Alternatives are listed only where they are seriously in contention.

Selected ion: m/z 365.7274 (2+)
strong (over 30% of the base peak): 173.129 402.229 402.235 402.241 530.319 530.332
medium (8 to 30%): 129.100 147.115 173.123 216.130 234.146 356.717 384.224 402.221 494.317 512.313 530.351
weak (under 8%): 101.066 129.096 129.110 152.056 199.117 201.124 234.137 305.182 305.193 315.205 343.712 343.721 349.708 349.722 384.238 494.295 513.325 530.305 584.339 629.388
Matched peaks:
147.115 y1
173.129 a2
201.124 b2
216.130 y2-H2O
234.146 y2
305.182 y3
315.205 y6²⁺
356.717 precursor-H2O²⁺
384.224 y4-H2O
402.235 y4
512.313 y5-H2O
530.332 y5
584.339 b6
629.388 y6
Possible peptides:
  TVKPASK, 0.99
Mods: none
Chemical formula: C32H59N9O10
Theoretical neutral mass: 729.4385 Da
Explained intensity: 45%
Observed mass: 729.440 Da
Stretches of unproven order: none

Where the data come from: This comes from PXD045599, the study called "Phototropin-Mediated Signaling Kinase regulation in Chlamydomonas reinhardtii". Organism(s): Chlamydomonas reinhardtii. Digest: trypsin. The mass spectrometer used for acquisition was TripleTOF 5600.